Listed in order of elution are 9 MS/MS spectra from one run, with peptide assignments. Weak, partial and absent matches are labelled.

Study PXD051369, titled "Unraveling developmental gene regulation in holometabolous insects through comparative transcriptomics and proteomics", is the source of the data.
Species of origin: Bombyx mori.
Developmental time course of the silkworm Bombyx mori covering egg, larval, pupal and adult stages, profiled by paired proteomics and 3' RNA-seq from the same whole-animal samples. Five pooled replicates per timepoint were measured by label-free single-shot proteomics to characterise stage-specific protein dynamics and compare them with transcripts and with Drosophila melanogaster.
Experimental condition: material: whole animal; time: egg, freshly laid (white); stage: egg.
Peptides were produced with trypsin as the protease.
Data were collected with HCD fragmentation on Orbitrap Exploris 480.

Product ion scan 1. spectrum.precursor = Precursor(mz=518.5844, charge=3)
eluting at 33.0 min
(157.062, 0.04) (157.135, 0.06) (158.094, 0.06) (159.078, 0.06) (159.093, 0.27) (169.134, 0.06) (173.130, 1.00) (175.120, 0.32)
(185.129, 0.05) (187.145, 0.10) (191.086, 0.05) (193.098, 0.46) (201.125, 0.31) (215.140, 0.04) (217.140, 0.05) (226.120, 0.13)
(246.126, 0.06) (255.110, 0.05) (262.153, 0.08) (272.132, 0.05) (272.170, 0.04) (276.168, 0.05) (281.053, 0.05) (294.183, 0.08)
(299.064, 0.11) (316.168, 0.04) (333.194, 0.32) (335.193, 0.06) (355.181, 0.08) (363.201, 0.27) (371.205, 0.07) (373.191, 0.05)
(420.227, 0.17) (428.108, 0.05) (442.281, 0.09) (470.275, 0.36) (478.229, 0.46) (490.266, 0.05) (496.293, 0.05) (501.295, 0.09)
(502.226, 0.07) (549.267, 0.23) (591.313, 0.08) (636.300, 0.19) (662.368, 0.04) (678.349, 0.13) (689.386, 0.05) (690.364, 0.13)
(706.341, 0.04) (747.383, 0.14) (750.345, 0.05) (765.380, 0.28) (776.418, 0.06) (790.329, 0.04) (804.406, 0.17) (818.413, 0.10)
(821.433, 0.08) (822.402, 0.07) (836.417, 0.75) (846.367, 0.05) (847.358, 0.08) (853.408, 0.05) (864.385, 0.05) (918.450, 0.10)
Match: unknown

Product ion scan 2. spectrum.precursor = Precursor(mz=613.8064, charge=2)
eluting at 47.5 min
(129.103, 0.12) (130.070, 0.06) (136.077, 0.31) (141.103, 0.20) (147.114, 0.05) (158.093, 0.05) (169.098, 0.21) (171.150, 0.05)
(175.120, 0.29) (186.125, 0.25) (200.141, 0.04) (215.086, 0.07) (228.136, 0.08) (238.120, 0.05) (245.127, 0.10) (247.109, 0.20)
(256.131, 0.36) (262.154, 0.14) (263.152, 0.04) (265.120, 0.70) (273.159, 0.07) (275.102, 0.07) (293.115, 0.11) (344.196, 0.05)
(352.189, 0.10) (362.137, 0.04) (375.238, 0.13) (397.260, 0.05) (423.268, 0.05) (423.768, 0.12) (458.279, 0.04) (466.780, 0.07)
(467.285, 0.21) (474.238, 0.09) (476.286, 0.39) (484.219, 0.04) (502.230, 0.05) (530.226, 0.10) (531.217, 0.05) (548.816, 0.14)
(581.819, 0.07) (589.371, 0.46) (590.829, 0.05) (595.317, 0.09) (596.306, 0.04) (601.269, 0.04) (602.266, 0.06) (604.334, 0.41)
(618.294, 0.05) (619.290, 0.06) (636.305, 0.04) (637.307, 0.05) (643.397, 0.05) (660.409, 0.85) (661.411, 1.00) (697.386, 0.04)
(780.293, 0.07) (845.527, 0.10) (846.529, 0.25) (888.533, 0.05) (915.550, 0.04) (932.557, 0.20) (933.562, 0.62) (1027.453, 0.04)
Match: no peptide assigned

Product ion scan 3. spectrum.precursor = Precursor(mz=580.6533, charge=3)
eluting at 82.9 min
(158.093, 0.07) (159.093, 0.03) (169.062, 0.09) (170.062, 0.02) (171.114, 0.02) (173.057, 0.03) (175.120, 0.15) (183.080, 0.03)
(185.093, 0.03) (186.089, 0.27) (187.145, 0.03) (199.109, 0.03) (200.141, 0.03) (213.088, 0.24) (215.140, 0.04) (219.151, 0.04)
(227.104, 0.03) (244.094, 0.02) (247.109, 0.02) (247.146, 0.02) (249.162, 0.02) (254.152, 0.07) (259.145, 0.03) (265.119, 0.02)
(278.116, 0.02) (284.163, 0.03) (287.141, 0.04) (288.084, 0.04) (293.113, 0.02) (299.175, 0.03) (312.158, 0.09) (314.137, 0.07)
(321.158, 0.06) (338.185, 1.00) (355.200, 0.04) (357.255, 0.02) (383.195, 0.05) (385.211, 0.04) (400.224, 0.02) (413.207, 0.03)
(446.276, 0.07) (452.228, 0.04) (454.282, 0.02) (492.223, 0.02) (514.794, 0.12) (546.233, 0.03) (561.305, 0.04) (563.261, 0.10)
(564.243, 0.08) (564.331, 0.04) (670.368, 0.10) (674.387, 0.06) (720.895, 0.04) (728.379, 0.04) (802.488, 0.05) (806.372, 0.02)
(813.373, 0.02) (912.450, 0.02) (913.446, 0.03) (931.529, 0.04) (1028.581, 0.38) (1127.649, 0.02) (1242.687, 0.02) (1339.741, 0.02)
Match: ANITPDVPEKLDSLAR via the M+1 peak
Confidence: confident
Fragment matches:
(158.093, 0.07)(a2) (159.093, 0.03)(?) (169.062, 0.09)(b2-NH3) (170.062, 0.02)(?) (171.114, 0.02)(?) (173.057, 0.03)(?) (175.120, 0.15)(y1) (183.080, 0.03)(?)
(185.093, 0.03)(?) (186.089, 0.27)(b2) (187.145, 0.03)(?) (199.109, 0.03)(?) (200.141, 0.03)(?) (213.088, 0.24)(?) (215.140, 0.04)(?) (219.151, 0.04)(?)
(227.104, 0.03)(?) (244.094, 0.02)(?) (247.109, 0.02)(?) (247.146, 0.02)(?) (249.162, 0.02)(?) (254.152, 0.07)(?) (259.145, 0.03)(?) (265.119, 0.02)(?)
(278.116, 0.02)(?) (284.163, 0.03)(?) (287.141, 0.04)(?) (288.084, 0.04)(?) (293.113, 0.02)(?) (299.175, 0.03)(b3) (312.158, 0.09)(int(PDV)) (314.137, 0.07)(int(TPD))
(321.158, 0.06)(?) (338.185, 1.00)(?) (355.200, 0.04)(int(PEK)) (357.255, 0.02)(?) (383.195, 0.05)(b4-NH3) (385.211, 0.04)(?) (400.224, 0.02)(b4) (413.207, 0.03)(int(TPDV))
(446.276, 0.07)(y4) (452.228, 0.04)(?) (454.282, 0.02)(?) (492.223, 0.02)(?) (514.794, 0.12)(y9++) (546.233, 0.03)(?) (561.305, 0.04)(y5) (563.261, 0.10)(?)
(564.243, 0.08)(?) (564.331, 0.04)(y10++) (670.368, 0.10)(y12++) (674.387, 0.06)(y6) (720.895, 0.04)(y13++) (728.379, 0.04)(?) (802.488, 0.05)(y7) (806.372, 0.02)(?)
(813.373, 0.02)(?) (912.450, 0.02)(?) (913.446, 0.03)(?) (931.529, 0.04)(y8) (1028.581, 0.38)(y9) (1127.649, 0.02)(y10) (1242.687, 0.02)(y11) (1339.741, 0.02)(y12)

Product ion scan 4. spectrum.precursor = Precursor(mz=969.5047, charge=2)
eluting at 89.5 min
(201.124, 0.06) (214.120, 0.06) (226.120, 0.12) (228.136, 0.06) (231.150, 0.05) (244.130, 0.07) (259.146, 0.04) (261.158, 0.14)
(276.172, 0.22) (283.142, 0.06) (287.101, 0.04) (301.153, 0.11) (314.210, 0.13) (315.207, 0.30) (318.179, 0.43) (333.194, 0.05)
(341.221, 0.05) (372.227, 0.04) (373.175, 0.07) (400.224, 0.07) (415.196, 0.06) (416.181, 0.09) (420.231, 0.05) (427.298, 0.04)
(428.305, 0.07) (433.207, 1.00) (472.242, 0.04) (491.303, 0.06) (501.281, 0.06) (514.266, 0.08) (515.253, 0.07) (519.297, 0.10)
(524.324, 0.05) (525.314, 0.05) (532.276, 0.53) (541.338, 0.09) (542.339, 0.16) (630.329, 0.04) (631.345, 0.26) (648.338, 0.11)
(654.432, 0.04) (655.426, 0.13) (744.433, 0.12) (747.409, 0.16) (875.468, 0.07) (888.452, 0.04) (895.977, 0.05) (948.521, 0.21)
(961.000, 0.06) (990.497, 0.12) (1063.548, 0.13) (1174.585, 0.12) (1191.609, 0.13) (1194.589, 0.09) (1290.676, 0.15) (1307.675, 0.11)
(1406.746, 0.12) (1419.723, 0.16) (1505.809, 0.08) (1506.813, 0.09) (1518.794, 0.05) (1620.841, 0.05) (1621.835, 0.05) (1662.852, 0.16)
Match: FKGSVEVQDGFLVVN(deam)GNK
Confidence: confident
Fragment matches:
(201.124, 0.06)(?) (214.120, 0.06)(?) (226.120, 0.12)(?) (228.136, 0.06)(int(VQ)) (231.150, 0.05)(?) (244.130, 0.07)(y2-NH3) (259.146, 0.04)(b2-NH3) (261.158, 0.14)(y2)
(276.172, 0.22)(b2) (283.142, 0.06)(?) (287.101, 0.04)(int(N(deam)GN)) (301.153, 0.11)(y3-NH3) (314.210, 0.13)(?) (315.207, 0.30)(?) (318.179, 0.43)(y3) (333.194, 0.05)(b3)
(341.221, 0.05)(?) (372.227, 0.04)(int(KGSV)) (373.175, 0.07)(int(GSVE)) (400.224, 0.07)(?) (415.196, 0.06)(y4-H2O) (416.181, 0.09)(y4-NH3) (420.231, 0.05)(b4) (427.298, 0.04)(?)
(428.305, 0.07)(?) (433.207, 1.00)(y4) (472.242, 0.04)(?) (491.303, 0.06)(a5) (501.281, 0.06)(b5-H2O) (514.266, 0.08)(?) (515.253, 0.07)(y5-NH3) (519.297, 0.10)(b5)
(524.324, 0.05)(?) (525.314, 0.05)(?) (532.276, 0.53)(y5) (541.338, 0.09)(?) (542.339, 0.16)(?) (630.329, 0.04)(b6-H2O) (631.345, 0.26)(y6) (648.338, 0.11)(b6)
(654.432, 0.04)(?) (655.426, 0.13)(?) (744.433, 0.12)(y7) (747.409, 0.16)(b7) (875.468, 0.07)(b8) (888.452, 0.04)(?) (895.977, 0.05)(y17++) (948.521, 0.21)(y9)
(961.000, 0.06)(precursor-NH3++) (990.497, 0.12)(b9) (1063.548, 0.13)(y10) (1174.585, 0.12)(y11-NH3) (1191.609, 0.13)(y11) (1194.589, 0.09)(b11) (1290.676, 0.15)(y12) (1307.675, 0.11)(b12)
(1406.746, 0.12)(b13) (1419.723, 0.16)(y13) (1505.809, 0.08)(b14) (1506.813, 0.09)(b14 isotope) (1518.794, 0.05)(y14) (1620.841, 0.05)(b15) (1621.835, 0.05)(b15 isotope) (1662.852, 0.16)(y16)

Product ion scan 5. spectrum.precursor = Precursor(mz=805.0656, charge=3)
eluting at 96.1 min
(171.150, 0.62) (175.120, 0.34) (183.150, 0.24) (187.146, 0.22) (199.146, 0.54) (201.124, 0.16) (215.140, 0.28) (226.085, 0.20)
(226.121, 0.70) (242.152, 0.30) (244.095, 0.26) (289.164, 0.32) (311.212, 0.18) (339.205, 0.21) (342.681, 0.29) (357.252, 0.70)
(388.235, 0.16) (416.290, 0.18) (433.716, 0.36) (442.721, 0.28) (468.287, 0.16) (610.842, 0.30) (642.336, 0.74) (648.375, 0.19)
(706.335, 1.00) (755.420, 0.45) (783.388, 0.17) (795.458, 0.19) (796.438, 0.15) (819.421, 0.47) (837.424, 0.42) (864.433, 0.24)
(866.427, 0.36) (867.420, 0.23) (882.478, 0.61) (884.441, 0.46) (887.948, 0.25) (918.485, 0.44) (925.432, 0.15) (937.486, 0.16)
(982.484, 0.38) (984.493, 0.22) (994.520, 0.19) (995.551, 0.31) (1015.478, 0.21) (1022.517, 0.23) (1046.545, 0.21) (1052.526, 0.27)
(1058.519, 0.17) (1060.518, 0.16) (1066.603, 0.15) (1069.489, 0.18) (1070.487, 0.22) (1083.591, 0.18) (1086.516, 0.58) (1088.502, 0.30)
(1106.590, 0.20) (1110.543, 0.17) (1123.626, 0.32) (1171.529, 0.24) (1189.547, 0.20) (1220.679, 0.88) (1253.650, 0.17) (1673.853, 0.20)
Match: ENNPYGHLYTLQYLGNM(ox)VGGR via the M+1 peak
Confidence: probable
Fragment matches:
(171.150, 0.62)(?) (175.120, 0.34)(y1) (183.150, 0.24)(?) (187.146, 0.22)(?) (199.146, 0.54)(?) (201.124, 0.16)(?) (215.140, 0.28)(?) (226.085, 0.20)(b2-H2O)
(226.121, 0.70)(?) (242.152, 0.30)(?) (244.095, 0.26)(b2) (289.164, 0.32)(y3) (311.212, 0.18)(?) (339.205, 0.21)(?) (342.681, 0.29)(?) (357.252, 0.70)(?)
(388.235, 0.16)(y4) (416.290, 0.18)(?) (433.716, 0.36)(?) (442.721, 0.28)(?) (468.287, 0.16)(?) (610.842, 0.30)(?) (642.336, 0.74)(y7-CH4SO) (648.375, 0.19)(?)
(706.335, 1.00)(y7) (755.420, 0.45)(y8-CH4SO) (783.388, 0.17)(precursor-CH4SO+++) (795.458, 0.19)(?) (796.438, 0.15)(?) (819.421, 0.47)(y8) (837.424, 0.42)(?) (864.433, 0.24)(?)
(866.427, 0.36)(?) (867.420, 0.23)(?) (882.478, 0.61)(?) (884.441, 0.46)(?) (887.948, 0.25)(?) (918.485, 0.44)(y9-CH4SO) (925.432, 0.15)(?) (937.486, 0.16)(?)
(982.484, 0.38)(y9) (984.493, 0.22)(?) (994.520, 0.19)(?) (995.551, 0.31)(?) (1015.478, 0.21)(?) (1022.517, 0.23)(?) (1046.545, 0.21)(y10-CH4SO) (1052.526, 0.27)(?)
(1058.519, 0.17)(?) (1060.518, 0.16)(?) (1066.603, 0.15)(?) (1069.489, 0.18)(?) (1070.487, 0.22)(?) (1083.591, 0.18)(?) (1086.516, 0.58)(?) (1088.502, 0.30)(?)
(1106.590, 0.20)(?) (1110.543, 0.17)(y10) (1123.626, 0.32)(?) (1171.529, 0.24)(b10-H2O) (1189.547, 0.20)(b10) (1220.679, 0.88)(?) (1253.650, 0.17)(?) (1673.853, 0.20)(?)

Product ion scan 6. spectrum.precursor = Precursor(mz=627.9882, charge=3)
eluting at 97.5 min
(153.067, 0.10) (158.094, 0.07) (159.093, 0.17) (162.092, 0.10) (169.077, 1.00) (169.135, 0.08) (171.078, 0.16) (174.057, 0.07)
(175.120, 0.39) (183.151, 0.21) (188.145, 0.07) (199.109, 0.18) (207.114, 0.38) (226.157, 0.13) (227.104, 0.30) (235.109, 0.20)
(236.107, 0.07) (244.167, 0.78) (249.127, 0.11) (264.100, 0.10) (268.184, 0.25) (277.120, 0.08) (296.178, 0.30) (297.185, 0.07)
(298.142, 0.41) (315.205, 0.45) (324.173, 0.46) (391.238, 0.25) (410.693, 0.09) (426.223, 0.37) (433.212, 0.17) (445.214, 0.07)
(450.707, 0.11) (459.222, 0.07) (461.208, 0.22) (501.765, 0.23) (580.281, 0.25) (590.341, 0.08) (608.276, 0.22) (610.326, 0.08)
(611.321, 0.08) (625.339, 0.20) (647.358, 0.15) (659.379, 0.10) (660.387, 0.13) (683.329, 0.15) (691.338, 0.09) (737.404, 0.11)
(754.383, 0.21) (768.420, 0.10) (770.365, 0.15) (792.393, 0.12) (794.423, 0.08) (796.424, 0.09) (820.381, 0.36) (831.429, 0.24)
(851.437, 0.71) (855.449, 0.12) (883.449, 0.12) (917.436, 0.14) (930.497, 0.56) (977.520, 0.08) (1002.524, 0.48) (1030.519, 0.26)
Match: FSNWREPIPEAYFPK via the M+1 peak
Confidence: confident
Fragment matches:
(153.067, 0.10)(?) (158.094, 0.07)(?) (159.093, 0.17)(imm. W) (162.092, 0.10)(?) (169.077, 1.00)(?) (169.135, 0.08)(?) (171.078, 0.16)(?) (174.057, 0.07)(?)
(175.120, 0.39)(?) (183.151, 0.21)(?) (188.145, 0.07)(?) (199.109, 0.18)(?) (207.114, 0.38)(a2) (226.157, 0.13)(y2-H2O) (227.104, 0.30)(?) (235.109, 0.20)(b2)
(236.107, 0.07)(?) (244.167, 0.78)(y2) (249.127, 0.11)(?) (264.100, 0.10)(?) (268.184, 0.25)(?) (277.120, 0.08)(?) (296.178, 0.30)(?) (297.185, 0.07)(?)
(298.142, 0.41)(int(PEA)) (315.205, 0.45)(?) (324.173, 0.46)(?) (391.238, 0.25)(y3) (410.693, 0.09)(b6++) (426.223, 0.37)(y7++) (433.212, 0.17)(?) (445.214, 0.07)(?)
(450.707, 0.11)(b7-NH3++) (459.222, 0.07)(b7++) (461.208, 0.22)(int(PEAY)) (501.765, 0.23)(?) (580.281, 0.25)(?) (590.341, 0.08)(?) (608.276, 0.22)(int(PEAYF)) (610.326, 0.08)(?)
(611.321, 0.08)(?) (625.339, 0.20)(y5) (647.358, 0.15)(?) (659.379, 0.10)(?) (660.387, 0.13)(?) (683.329, 0.15)(?) (691.338, 0.09)(b5) (737.404, 0.11)(?)
(754.383, 0.21)(y6) (768.420, 0.10)(?) (770.365, 0.15)(?) (792.393, 0.12)(?) (794.423, 0.08)(?) (796.424, 0.09)(?) (820.381, 0.36)(b6) (831.429, 0.24)(?)
(851.437, 0.71)(y7) (855.449, 0.12)(?) (883.449, 0.12)(?) (917.436, 0.14)(b7) (930.497, 0.56)(?) (977.520, 0.08)(?) (1002.524, 0.48)(a8) (1030.519, 0.26)(b8)

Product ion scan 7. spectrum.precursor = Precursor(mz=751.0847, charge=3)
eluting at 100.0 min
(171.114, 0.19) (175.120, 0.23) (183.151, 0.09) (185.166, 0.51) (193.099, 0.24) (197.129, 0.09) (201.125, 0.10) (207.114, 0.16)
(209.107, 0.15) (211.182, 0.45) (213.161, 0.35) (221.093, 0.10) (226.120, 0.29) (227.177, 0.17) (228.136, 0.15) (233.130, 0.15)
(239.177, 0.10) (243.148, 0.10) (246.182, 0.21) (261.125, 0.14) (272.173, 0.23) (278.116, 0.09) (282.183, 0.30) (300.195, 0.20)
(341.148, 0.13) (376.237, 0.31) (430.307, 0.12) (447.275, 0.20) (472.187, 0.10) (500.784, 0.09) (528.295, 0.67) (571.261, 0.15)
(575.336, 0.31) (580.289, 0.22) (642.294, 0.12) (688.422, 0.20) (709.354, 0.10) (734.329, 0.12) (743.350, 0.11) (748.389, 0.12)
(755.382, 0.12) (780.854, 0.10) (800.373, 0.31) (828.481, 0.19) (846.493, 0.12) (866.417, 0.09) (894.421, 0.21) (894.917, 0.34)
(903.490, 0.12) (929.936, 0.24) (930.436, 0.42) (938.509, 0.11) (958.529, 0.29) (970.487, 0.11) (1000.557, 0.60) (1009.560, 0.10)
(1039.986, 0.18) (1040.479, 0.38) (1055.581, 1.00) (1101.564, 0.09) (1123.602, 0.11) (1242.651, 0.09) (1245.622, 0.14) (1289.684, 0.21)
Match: (+26)-VLHAQISAYNKPNEMVALVK
Confidence: likely
Fragment matches:
(171.114, 0.19)(?) (175.120, 0.23)(?) (183.151, 0.09)(?) (185.166, 0.51)(?) (193.099, 0.24)(?) (197.129, 0.09)(?) (201.125, 0.10)(?) (207.114, 0.16)(?)
(209.107, 0.15)(?) (211.182, 0.45)(a2) (213.161, 0.35)(?) (221.093, 0.10)(?) (226.120, 0.29)(?) (227.177, 0.17)(?) (228.136, 0.15)(?) (233.130, 0.15)(?)
(239.177, 0.10)(b2) (243.148, 0.10)(?) (246.182, 0.21)(y2) (261.125, 0.14)(?) (272.173, 0.23)(?) (278.116, 0.09)(?) (282.183, 0.30)(?) (300.195, 0.20)(?)
(341.148, 0.13)(int(PNE)) (376.237, 0.31)(b3) (430.307, 0.12)(y4) (447.275, 0.20)(b4) (472.187, 0.10)(int(PNEM)) (500.784, 0.09)(y9++) (528.295, 0.67)(?) (571.261, 0.15)(int(PNEMV))
(575.336, 0.31)(b5) (580.289, 0.22)(?) (642.294, 0.12)(int(PNEMVA)) (688.422, 0.20)(b6) (709.354, 0.10)(?) (734.329, 0.12)(?) (743.350, 0.11)(?) (748.389, 0.12)(?)
(755.382, 0.12)(?) (780.854, 0.10)(?) (800.373, 0.31)(?) (828.481, 0.19)(b8-H2O) (846.493, 0.12)(b8) (866.417, 0.09)(?) (894.421, 0.21)(?) (894.917, 0.34)(?)
(903.490, 0.12)(?) (929.936, 0.24)(?) (930.436, 0.42)(?) (938.509, 0.11)(y17++) (958.529, 0.29)(?) (970.487, 0.11)(?) (1000.557, 0.60)(y9) (1009.560, 0.10)(b9)
(1039.986, 0.18)(?) (1040.479, 0.38)(?) (1055.581, 1.00)(?) (1101.564, 0.09)(?) (1123.602, 0.11)(b10) (1242.651, 0.09)(?) (1245.622, 0.14)(?) (1289.684, 0.21)(?)

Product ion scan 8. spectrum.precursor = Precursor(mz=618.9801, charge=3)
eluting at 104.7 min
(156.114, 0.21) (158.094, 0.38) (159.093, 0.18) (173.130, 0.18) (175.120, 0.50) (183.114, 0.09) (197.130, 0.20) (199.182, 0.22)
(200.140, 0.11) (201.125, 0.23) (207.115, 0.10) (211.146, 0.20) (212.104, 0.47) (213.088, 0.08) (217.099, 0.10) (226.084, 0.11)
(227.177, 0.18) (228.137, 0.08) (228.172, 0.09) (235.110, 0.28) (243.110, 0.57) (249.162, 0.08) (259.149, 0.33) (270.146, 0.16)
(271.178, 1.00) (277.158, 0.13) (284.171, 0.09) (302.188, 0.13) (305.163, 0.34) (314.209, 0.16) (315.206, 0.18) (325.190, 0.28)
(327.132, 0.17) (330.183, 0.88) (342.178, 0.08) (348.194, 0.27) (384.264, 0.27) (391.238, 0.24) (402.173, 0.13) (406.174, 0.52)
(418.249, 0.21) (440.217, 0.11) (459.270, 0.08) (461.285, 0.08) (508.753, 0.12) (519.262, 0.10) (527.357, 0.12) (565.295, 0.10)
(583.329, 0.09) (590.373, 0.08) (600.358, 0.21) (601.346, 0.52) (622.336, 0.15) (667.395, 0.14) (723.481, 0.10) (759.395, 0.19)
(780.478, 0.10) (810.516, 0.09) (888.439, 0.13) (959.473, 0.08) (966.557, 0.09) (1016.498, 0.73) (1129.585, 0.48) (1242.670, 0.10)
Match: (ac)-IMDPNIIGAEHYNVAR
Confidence: probable
Fragment matches:
(156.114, 0.21)(?) (158.094, 0.38)(y1-NH3) (159.093, 0.18)(?) (173.130, 0.18)(?) (175.120, 0.50)(y1) (183.114, 0.09)(?) (197.130, 0.20)(?) (199.182, 0.22)(?)
(200.140, 0.11)(?) (201.125, 0.23)(?) (207.115, 0.10)(?) (211.146, 0.20)(?) (212.104, 0.47)(?) (213.088, 0.08)(?) (217.099, 0.10)(?) (226.084, 0.11)(?)
(227.177, 0.18)(?) (228.137, 0.08)(?) (228.172, 0.09)(?) (235.110, 0.28)(?) (243.110, 0.57)(?) (249.162, 0.08)(?) (259.149, 0.33)(a2) (270.146, 0.16)(?)
(271.178, 1.00)(?) (277.158, 0.13)(?) (284.171, 0.09)(?) (302.188, 0.13)(?) (305.163, 0.34)(?) (314.209, 0.16)(?) (315.206, 0.18)(?) (325.190, 0.28)(int(PNI))
(327.132, 0.17)(int(DPN)) (330.183, 0.88)(?) (342.178, 0.08)(?) (348.194, 0.27)(?) (384.264, 0.27)(?) (391.238, 0.24)(?) (402.173, 0.13)(b3) (406.174, 0.52)(?)
(418.249, 0.21)(?) (440.217, 0.11)(int(DPNI)) (459.270, 0.08)(y4) (461.285, 0.08)(?) (508.753, 0.12)(y9++) (519.262, 0.10)(?) (527.357, 0.12)(?) (565.295, 0.10)(y10++)
(583.329, 0.09)(?) (590.373, 0.08)(?) (600.358, 0.21)(?) (601.346, 0.52)(?) (622.336, 0.15)(y5) (667.395, 0.14)(?) (723.481, 0.10)(?) (759.395, 0.19)(y6)
(780.478, 0.10)(?) (810.516, 0.09)(?) (888.439, 0.13)(y7) (959.473, 0.08)(y8) (966.557, 0.09)(?) (1016.498, 0.73)(y9) (1129.585, 0.48)(y10) (1242.670, 0.10)(y11)

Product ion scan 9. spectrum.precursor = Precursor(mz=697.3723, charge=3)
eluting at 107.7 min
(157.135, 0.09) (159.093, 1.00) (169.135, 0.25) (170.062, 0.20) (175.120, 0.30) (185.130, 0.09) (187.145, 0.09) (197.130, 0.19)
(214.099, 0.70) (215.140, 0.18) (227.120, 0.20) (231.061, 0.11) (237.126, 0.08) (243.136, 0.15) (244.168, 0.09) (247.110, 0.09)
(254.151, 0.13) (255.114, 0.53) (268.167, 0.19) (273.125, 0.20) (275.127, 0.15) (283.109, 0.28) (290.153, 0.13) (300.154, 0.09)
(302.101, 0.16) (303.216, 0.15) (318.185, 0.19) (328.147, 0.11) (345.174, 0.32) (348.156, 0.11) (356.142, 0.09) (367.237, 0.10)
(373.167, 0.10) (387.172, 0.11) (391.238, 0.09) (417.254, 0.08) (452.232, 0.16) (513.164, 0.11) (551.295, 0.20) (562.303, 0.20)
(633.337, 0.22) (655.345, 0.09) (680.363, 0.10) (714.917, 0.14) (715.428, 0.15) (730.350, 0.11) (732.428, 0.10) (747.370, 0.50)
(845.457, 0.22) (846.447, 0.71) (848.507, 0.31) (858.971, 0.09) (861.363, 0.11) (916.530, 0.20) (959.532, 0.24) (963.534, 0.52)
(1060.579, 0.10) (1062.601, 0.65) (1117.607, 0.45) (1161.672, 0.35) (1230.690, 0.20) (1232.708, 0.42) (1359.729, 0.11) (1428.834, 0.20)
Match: WWGSGSPVAVVDTSIRPFK via the M+1 peak
Confidence: probable
Fragment matches:
(157.135, 0.09)(?) (159.093, 1.00)(imm. W) (169.135, 0.25)(?) (170.062, 0.20)(?) (175.120, 0.30)(?) (185.130, 0.09)(?) (187.145, 0.09)(?) (197.130, 0.19)(?)
(214.099, 0.70)(?) (215.140, 0.18)(?) (227.120, 0.20)(?) (231.061, 0.11)(?) (237.126, 0.08)(?) (243.136, 0.15)(?) (244.168, 0.09)(?) (247.110, 0.09)(?)
(254.151, 0.13)(?) (255.114, 0.53)(?) (268.167, 0.19)(int(PVA)) (273.125, 0.20)(?) (275.127, 0.15)(?) (283.109, 0.28)(?) (290.153, 0.13)(?) (300.154, 0.09)(?)
(302.101, 0.16)(?) (303.216, 0.15)(?) (318.185, 0.19)(?) (328.147, 0.11)(?) (345.174, 0.32)(a2) (348.156, 0.11)(?) (356.142, 0.09)(?) (367.237, 0.10)(int(PVAV))
(373.167, 0.10)(b2) (387.172, 0.11)(?) (391.238, 0.09)(y3) (417.254, 0.08)(?) (452.232, 0.16)(?) (513.164, 0.11)(?) (551.295, 0.20)(?) (562.303, 0.20)(?)
(633.337, 0.22)(?) (655.345, 0.09)(?) (680.363, 0.10)(?) (714.917, 0.14)(y13++) (715.428, 0.15)(?) (730.350, 0.11)(?) (732.428, 0.10)(?) (747.370, 0.50)(?)
(845.457, 0.22)(?) (846.447, 0.71)(?) (848.507, 0.31)(y7) (858.971, 0.09)(y17++) (861.363, 0.11)(?) (916.530, 0.20)(?) (959.532, 0.24)(?) (963.534, 0.52)(y8)
(1060.579, 0.10)(?) (1062.601, 0.65)(y9) (1117.607, 0.45)(?) (1161.672, 0.35)(y10) (1230.690, 0.20)(?) (1232.708, 0.42)(y11) (1359.729, 0.11)(?) (1428.834, 0.20)(y13)